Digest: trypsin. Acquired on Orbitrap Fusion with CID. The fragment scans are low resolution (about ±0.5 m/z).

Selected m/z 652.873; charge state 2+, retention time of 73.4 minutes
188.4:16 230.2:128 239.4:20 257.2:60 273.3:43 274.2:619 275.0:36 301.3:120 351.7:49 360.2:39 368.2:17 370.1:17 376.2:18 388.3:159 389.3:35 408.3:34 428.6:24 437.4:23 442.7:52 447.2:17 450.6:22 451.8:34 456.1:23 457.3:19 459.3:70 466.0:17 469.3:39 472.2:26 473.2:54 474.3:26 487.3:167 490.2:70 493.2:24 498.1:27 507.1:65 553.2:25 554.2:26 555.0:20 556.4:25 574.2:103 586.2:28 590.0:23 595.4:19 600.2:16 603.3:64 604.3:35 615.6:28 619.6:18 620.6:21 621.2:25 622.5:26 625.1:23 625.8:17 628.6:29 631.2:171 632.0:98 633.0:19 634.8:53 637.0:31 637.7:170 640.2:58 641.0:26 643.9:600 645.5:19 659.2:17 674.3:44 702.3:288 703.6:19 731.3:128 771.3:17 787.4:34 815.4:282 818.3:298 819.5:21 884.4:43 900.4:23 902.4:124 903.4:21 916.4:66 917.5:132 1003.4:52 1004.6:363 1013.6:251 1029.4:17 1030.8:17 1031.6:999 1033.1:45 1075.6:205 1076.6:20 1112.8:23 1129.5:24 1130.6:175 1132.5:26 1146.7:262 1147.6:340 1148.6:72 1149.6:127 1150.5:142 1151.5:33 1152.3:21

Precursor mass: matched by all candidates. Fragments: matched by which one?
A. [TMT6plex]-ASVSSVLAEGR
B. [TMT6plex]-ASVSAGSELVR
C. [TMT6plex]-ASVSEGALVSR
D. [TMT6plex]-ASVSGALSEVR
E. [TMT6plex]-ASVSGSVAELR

Final answer: D, [TMT6plex]-ASVSGALSEVR. The number of matched b and y ions is 11 for A, 15 for B, 13 for C, 19 for D and 12 for E.

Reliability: firm
Interpreted peaks: y2-NH3 257.2, a1 273.3, y2 274.2, b1 301.3, a2 360.2, b2 388.3, b2 isotope 389.3, b3-H2O 469.3, y4-H2O 472.2, y4-NH3 473.2, b3 487.3, y4 490.2, b4-H2O 556.4, b4 574.2, y5-NH3 586.2, b5 631.2, precursor-H2O^2 643.9, b6 702.3, y7 731.3, b7 815.4, y8 818.3, y8 isotope 819.5, b8-H2O 884.4, y9-NH3 900.4, b8 902.4, b8 isotope 903.4, y9 917.5, y10 1004.6, b9-H2O 1013.6, b9 1031.6, b10 1130.6